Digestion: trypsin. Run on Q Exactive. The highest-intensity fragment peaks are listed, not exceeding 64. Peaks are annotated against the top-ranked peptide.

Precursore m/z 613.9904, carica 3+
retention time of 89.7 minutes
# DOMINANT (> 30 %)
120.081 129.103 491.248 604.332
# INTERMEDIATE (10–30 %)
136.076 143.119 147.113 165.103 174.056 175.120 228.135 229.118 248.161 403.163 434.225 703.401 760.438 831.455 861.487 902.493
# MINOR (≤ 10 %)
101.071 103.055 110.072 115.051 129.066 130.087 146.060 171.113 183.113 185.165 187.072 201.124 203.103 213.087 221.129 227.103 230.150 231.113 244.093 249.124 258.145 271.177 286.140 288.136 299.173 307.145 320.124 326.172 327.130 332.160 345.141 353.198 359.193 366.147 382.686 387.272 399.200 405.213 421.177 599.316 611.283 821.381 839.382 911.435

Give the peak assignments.
int. AG-CO	101.071
int. GG	115.051
imm. F	120.081
int. AG	129.066
y1-H2O	129.103
y1-NH3	130.087
int. VA-CO	143.119
y1	147.113
int. VA	171.113
int. GE	187.072
a2	201.124
int. FT-CO	221.129
int. GVA	228.135
b2	229.118
y2-H2O	230.150
int. FT-H2O	231.113
int. GGE	244.093
y2	248.161
int. FT	249.124
a3	258.145
b3	286.140
int. VAGA	299.173
int. DGF	320.124
int. GGET	345.141
y3-H2O	359.193
int. FTGV	405.213
y4	434.225
y5	491.248
y6	604.332
y7	703.401
b8-H2O	821.381
y9	831.455
y10	902.493

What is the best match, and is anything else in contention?
IDGFTFTGVAGAVLGGETK (confident)

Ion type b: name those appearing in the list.
b2 and b3.